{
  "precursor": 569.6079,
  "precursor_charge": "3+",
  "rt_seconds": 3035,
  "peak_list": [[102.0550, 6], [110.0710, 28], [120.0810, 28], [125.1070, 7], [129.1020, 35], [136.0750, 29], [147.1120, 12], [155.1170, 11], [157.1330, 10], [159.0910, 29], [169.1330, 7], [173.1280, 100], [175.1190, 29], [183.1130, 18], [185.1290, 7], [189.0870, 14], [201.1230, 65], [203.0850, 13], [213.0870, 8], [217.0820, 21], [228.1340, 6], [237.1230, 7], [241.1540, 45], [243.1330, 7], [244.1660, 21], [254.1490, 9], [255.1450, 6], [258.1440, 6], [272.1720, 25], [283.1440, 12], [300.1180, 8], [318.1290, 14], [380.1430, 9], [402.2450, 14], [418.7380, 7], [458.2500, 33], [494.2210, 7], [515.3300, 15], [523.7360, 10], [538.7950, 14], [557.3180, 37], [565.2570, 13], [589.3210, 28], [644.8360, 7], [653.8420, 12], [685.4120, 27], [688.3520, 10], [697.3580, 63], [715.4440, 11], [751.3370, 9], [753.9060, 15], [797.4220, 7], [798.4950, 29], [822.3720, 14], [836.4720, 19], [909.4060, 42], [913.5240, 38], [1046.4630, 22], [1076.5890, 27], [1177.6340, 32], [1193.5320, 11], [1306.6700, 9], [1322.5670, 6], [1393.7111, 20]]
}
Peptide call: LSAIEFHSAWAMGMR - 99%
Precursor error: -2.9 ppm
Bonds covered: 10 of 14
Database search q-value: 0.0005
Neutral mass: 1705.802 Da
Residues the ladder does not order: L1-S2, A3-I4, M12-M14
Marked peaks: 173.1280 -> a2, 201.1230 -> b2, 909.4060 -> y8, 159.0910 -> imm. W, 175.1190 -> y1, 110.0710 -> imm. H, 120.0810 -> imm. F, 1046.4630 -> y9, 244.1660 -> a3, 183.1130 -> b2-18, 822.3720 -> y7, 565.2570 -> y5, 1193.5320 -> y10, 523.7360 -> y9^2+, 254.1490 -> b3-18, 751.3370 -> y6, 494.2210 -> y4, 1322.5670 -> y11, 102.0550 -> imm. E

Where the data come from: Protease used: trypsin. MS instrument: Q Exactive HF-X.